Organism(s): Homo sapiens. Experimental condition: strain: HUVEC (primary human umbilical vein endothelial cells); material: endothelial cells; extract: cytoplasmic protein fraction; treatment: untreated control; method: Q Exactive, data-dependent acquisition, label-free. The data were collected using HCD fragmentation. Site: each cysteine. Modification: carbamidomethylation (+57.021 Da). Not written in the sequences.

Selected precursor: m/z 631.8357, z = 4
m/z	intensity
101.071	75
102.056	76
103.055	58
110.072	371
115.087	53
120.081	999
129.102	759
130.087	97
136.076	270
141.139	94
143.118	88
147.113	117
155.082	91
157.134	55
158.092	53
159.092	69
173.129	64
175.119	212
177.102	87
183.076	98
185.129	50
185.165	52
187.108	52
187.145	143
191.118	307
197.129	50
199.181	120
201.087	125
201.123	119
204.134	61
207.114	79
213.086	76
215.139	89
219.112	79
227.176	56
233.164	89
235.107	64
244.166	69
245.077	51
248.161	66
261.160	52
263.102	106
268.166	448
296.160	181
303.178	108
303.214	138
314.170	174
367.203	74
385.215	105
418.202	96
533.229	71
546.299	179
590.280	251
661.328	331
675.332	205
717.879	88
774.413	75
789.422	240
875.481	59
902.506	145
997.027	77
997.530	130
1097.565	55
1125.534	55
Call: [+42.0106]-GTLAFDEYGRPFLIIKDQDRK
P(correct): 99%
Could also be: none found
Modified residues: acetylation on the N-terminus
Elemental formula: C115H178N30O34
Theoretical neutral mass: 2523.3122 Da
Precursor error: +0.6 ppm
Matched intensity: 47%
From protein: T-complex protein 1 subunit epsilon (CCT5, P48643)
Species: Homo sapiens
Observed mass: 2523.314 Da
Stretches of unproven order: G1-T2, A4-F5, D6-I14, Q18-D19
Explained peaks: y1 147.113; y2 303.214; y4 546.299; y5 661.328; y6 789.422; y7 902.506; y16(2+) 997.027; b2 201.087; b3 314.170; y1-18 129.102; y1-17 130.087; y18-17(2+) 1097.565; b2-18 183.076; b3-18 296.160; immonium Q 101.071; immonium E 102.056; immonium F 120.081; immonium Y 136.076; y16(2+) M+1 997.530